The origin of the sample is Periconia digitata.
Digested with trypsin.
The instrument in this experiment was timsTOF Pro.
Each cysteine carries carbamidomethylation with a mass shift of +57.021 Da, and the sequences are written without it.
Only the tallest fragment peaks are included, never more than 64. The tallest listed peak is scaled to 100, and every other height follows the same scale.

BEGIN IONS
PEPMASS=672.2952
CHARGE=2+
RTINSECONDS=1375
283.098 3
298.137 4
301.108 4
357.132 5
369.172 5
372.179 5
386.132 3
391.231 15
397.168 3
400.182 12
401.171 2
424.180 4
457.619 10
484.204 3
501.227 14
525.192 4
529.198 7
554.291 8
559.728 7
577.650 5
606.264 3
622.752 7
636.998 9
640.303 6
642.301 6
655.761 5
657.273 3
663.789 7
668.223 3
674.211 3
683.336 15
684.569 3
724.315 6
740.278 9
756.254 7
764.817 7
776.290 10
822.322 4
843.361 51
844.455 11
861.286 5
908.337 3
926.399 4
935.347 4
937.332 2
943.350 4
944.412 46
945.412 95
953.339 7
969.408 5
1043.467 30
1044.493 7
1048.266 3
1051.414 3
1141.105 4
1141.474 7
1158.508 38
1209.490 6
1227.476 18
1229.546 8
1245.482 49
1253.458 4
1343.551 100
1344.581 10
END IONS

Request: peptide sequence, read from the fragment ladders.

The precursor has m/z 672.2952 and charge 2+, which gives a neutral mass of 1342.576 Da.

y ions, from the C-terminus, starting at water plus a proton (19.018):
y 391.231: +372.213 = residues left unassigned
y 554.291: +163.060 = Y
y 683.336: +129.045 = E
y 843.361: +160.025 = C(+57.02)
y 944.412: +101.051 = T
y 1043.467: +99.055 = V
y 1158.508: +115.041 = D
y 1229.546: +71.038 = A
The last y ion falls 114.04 short of MH+, which corresponds to N

b ions: N-terminus first, starting mass one proton (1.007):
b 301.108: +300.101 = residues left unassigned
b 400.182: +99.074 = V
b 501.227: +101.045 = T

From these steps alone: NADVTCEY<372.213>.

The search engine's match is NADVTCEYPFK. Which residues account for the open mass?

PFK accounts for the 372.213 gap (calc. 372.216).
Peptide mass: 1342.586 Da (calculated).

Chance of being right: 99%
Assignments: 283.10: b3-H2O, 301.11: b3, 391.23: y3, 400.18: b4, 484.20: b5-NH3, 501.23: b5, 554.29: y4, 606.26: y10-H2O²⁺, 663.79: p-NH3²⁺, 683.34: y5, 843.36: y6, 926.40: y7-H2O, 935.35: b8-H2O, 944.41: y7, 1043.47: y8, 1141.47: y9-NH3, 1158.51: y9, 1229.55: y10